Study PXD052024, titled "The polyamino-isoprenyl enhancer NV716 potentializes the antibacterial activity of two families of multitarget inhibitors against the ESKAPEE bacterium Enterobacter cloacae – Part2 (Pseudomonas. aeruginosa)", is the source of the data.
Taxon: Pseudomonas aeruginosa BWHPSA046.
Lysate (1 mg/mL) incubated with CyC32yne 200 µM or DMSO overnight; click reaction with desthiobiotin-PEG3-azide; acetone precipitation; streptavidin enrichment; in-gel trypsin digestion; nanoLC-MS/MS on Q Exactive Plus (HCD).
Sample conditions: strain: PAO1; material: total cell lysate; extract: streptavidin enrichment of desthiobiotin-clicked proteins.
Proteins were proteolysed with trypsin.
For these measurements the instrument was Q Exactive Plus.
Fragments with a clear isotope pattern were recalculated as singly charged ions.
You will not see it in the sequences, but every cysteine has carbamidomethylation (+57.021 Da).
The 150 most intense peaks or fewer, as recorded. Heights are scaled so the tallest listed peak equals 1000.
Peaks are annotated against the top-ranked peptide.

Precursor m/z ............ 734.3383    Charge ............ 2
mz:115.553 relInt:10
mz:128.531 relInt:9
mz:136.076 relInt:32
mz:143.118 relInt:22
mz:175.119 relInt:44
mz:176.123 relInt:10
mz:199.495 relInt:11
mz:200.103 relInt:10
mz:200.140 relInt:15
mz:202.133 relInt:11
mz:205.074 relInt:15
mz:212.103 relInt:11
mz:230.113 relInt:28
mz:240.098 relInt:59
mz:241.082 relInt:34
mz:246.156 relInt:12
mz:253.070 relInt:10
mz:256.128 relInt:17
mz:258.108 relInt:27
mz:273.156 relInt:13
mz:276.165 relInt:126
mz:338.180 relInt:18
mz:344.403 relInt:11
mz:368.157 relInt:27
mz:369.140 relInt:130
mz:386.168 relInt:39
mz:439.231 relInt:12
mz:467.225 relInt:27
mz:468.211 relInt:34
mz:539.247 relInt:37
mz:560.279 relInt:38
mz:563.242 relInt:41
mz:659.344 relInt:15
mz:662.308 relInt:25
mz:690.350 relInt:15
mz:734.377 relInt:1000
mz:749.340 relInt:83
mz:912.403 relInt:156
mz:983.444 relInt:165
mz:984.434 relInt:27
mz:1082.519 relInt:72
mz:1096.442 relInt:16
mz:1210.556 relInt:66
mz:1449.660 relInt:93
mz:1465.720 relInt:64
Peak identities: y1 +R at 175.12; y2 +T at 276.17; y5 +GDD at 563.24; y6 +V at 662.31; y7 +S at 749.34; y8 +Y at 912.40; y9 +A at 983.44; y10 +V at 1082.52; y11 +Q at 1210.56; b2 +QE at 258.11; b3 +Q at 386.17; b2-H2O at 240.10; b2-NH3 at 241.08; b3-H2O at 368.16; b3-NH3 at 369.14; b4-H2O at 467.23; b4-NH3 at 468.21; b5-NH3 at 539.25; a2 at 230.11; immonium Y at 136.08; y1+i at 176.12
Top candidate: QEQVAYSVGDDTR [near certain]
PTMs: none
Elemental formula: C60H94N18O25
Error: -1.2 ppm
Backbone bonds with an ion: 9 of 12
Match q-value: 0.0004
Observed mass: 1466.662 Da